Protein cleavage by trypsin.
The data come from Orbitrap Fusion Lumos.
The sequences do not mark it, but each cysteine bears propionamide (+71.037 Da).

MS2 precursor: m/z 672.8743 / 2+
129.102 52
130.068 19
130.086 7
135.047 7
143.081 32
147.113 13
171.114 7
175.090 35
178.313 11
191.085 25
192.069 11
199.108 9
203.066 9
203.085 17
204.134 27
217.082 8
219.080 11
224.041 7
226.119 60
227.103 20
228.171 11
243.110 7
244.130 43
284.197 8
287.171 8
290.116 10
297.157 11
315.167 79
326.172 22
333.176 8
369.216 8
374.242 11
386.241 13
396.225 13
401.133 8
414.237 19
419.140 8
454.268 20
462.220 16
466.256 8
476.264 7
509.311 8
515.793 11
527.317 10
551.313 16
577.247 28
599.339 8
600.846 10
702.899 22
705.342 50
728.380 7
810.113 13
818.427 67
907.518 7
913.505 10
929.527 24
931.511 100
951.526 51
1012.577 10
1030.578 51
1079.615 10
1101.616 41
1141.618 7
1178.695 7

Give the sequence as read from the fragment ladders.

Since the precursor at m/z 672.8743 has charge 2+, its neutral mass is 1343.734 Da.

y fragments, read from the C-terminus, starting with one water and one proton (19.018):
y1 147.113: +128.095 = K
y2 204.134: +57.021 = G
y3 333.176: +129.042 = E
y4 462.220: +129.044 = E
y5 577.247: +115.027 = D
y6 705.342: +128.095 = K
y7 818.427: +113.085 = L/I
y8 931.511: +113.084 = L/I
y9 1030.578: +99.067 = V
y10 1101.616: +71.038 = A
Spacing between the final y ion and MH+: 243.13 = perhaps D + K, or R + S (order unknown)

b series, read from the N-terminus, beginning at a proton (1.007):
b? 244.130: +243.123 = perhaps D + K, or R + S (order unknown)
b? 315.167: +71.037 = A
b? 414.237: +99.070 = V
b? 527.317: +113.080 = L/I
b? 1012.577: +485.260 = residues not identified by this step
b? 1141.618: +129.041 = E
Going from the last b ion to the whole peptide (MH+ minus water): 185.11 = perhaps G + K (order unknown)

Combined: <gap 243.123>AVLLKDEEGK. These steps give only the mass of each gap. Read L as L or I.

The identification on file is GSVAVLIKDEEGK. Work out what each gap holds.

243.123 = GSV (calculated 243.122)
Whole peptide: calculated 1343.730 Da, measured 1343.734.

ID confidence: very high, 99%
Peak labels:
  129.10 y1-H2O
  130.09 y1-NH3
  147.11 y1
  171.11 int VA
  204.13 y2
  226.12 b3-H2O
  244.13 b3
  284.20 int AVL
  287.17 a4
  297.16 b4-H2O
  315.17 b4
  333.18 y3
  386.24 a5
  396.23 b5-H2O
  414.24 b5
  462.22 y4
  466.26 y8(2+)
  509.31 b6-H2O
  515.79 y9(2+)
  527.32 b6
  551.31 y10(2+)
  577.25 y5
  600.85 y11(2+)
  705.34 y6
  818.43 y7
  913.51 y8-H2O
  931.51 y8
  1012.58 b10
  1030.58 y9
  1101.62 y10
  1141.62 b11